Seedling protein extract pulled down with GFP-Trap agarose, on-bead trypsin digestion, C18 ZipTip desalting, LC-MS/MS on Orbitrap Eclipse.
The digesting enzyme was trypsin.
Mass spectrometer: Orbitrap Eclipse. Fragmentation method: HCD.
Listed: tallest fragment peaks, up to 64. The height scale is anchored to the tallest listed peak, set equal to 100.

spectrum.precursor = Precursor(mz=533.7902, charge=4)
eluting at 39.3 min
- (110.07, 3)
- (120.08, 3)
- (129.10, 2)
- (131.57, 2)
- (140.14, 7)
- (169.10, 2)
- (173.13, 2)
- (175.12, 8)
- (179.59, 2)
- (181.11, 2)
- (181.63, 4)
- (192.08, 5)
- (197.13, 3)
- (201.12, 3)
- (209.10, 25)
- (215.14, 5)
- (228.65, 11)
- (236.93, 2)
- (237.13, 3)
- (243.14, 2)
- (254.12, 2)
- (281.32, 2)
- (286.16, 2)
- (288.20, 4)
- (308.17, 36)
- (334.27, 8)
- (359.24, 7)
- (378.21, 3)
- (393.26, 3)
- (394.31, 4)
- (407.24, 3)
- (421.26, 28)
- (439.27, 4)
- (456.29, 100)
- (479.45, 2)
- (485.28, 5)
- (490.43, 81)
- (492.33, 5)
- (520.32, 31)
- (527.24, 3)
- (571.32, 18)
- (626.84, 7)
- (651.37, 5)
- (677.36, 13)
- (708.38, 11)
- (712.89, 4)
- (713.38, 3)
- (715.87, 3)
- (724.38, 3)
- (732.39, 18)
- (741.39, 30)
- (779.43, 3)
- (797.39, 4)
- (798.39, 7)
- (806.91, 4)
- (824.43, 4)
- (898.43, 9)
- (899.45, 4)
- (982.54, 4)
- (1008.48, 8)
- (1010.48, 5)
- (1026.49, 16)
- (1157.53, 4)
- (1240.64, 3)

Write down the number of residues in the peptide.
Length: 20 residues.

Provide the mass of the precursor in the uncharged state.
2131.132 Da, where the mass equals 4 times (m/z − 1.00728).

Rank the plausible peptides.
AHVIVMGATNRPNSIDPALR
Posterior probability: 0.99
Runners-up: n/a

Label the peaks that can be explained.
{"110.07": "imm H", "169.10": "internal-PA", "173.13": "internal-SI-CO", "175.12": "y1", "181.11": "a2", "201.12": "internal-SI", "209.10": "b2", "228.65": "y4++", "237.13": "internal-HV", "286.16": "y5++", "288.20": "y2", "308.17": "b3", "359.24": "y3", "393.26": "a4", "421.26": "b4", "439.27": "y4-NH3", "456.29": "y4", "492.33": "a5", "520.32": "b5", "527.24": "internal-PNSID", "571.32": "y5", "626.84": "y11++", "651.37": "b6", "677.36": "y12++", "708.38": "b7", "715.87": "b14-H2O++", "732.39": "y14-H2O++", "741.39": "y14++", "779.43": "b8", "798.39": "y15-NH3++", "806.91": "y15++", "982.54": "y9"}